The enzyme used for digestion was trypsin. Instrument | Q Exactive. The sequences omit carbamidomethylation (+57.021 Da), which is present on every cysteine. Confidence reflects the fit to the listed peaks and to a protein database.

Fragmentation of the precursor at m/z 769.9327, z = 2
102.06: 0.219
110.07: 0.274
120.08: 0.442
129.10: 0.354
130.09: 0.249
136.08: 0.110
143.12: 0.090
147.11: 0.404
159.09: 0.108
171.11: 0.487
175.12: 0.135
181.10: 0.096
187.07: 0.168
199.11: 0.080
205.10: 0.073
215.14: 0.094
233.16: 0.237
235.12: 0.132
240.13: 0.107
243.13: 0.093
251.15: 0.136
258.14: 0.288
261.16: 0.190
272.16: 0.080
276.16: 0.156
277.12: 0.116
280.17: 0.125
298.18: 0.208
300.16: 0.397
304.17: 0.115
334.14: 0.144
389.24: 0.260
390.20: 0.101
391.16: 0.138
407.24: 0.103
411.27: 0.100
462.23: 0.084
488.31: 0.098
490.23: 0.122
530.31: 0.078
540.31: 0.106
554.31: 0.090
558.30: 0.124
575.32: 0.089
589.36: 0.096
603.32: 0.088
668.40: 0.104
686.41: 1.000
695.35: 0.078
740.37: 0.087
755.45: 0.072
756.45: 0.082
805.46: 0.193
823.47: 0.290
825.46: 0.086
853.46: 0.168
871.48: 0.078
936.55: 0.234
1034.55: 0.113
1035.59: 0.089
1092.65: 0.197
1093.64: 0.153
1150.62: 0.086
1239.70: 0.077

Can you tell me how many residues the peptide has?
The peptide is 14 residues long.

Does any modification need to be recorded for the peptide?
No, nothing to report.

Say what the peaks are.
| m/z | ion |
|---|---|
| 686.41 | y6 |
| 171.11 | b2 |
| 120.08 | imm. F |
| 147.11 | y1 |
| 300.16 | b3 |
| 129.10 | y1-H2O |
| 823.47 | y7 |
| 258.14 | y2-H2O |
| 110.07 | imm. H |
| 389.24 | y3 |
| 130.09 | y1-NH3 |
| 936.55 | y8 |
| 102.06 | imm. E |
| 298.18 | int(PTV) |
| 1092.65 | y10 |
| 805.46 | y7-H2O |
| 187.07 | int(GE) |
| 853.46 | b8 |
| 276.16 | y2 |
| 334.14 | int(GEF) |
| 391.16 | int(GEFG) |
| 251.15 | int(LH) |
| 235.12 | int(HP) |
| 280.17 | int(PTV-H2O) |
| 277.12 | int(EF) |
| 304.17 | int(FGV) |
| 540.31 | int(PTVLE) |
| 668.40 | y6-H2O |
| 407.24 | int(GVLH) |
| 488.31 | y4 |
| 589.36 | y5 |
| 181.10 | int(PT-H2O) |
| 215.14 | int(LE-CO) |
| 243.13 | int(LE) |
| 143.12 | a2 |
| 575.32 | a6 |
| 603.32 | b6 |
| 825.46 | a8 |
| 1150.62 | b11 |
| 199.11 | int(PT) |
| 272.16 | a3 |
| 205.10 | int(FG) |

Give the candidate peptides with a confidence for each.
IGEFGVLHPTVLEK 99%